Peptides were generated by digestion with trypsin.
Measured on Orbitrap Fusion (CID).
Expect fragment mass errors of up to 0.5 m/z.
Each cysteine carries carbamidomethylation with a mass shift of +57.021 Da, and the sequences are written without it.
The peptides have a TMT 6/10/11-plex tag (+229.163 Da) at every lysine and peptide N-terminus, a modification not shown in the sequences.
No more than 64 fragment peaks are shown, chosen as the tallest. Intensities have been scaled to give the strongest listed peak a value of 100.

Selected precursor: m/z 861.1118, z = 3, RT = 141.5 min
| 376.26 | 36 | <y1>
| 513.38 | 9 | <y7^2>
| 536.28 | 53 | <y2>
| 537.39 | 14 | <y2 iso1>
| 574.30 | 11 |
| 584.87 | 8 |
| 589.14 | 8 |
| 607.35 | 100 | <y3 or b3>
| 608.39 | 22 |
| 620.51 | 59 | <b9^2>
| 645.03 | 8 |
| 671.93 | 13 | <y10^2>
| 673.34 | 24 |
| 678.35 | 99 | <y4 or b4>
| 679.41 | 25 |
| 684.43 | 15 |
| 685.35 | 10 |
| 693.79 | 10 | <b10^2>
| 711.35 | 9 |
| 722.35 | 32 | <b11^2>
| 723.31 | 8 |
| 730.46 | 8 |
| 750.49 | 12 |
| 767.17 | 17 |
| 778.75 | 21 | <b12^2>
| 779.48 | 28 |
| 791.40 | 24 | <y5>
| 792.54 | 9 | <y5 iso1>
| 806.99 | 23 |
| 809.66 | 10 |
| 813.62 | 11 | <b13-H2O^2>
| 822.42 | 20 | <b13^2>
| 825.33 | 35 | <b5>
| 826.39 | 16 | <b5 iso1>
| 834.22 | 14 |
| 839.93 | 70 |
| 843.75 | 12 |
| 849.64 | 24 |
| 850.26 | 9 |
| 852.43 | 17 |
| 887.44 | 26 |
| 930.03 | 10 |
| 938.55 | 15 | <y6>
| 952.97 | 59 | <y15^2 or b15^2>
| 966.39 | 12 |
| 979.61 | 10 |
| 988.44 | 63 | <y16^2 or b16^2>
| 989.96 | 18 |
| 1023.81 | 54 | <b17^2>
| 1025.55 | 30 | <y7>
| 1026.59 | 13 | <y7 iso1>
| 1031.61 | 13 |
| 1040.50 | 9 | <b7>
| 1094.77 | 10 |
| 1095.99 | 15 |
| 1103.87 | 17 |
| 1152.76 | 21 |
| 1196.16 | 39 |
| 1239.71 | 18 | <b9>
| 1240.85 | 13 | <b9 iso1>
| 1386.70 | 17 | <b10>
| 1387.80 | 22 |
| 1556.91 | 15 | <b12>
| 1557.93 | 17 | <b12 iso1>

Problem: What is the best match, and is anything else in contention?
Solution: DYVAFSQQAFGLSM[+15.9949]IAACK [very strong, 99%]

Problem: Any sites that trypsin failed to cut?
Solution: Count: 0.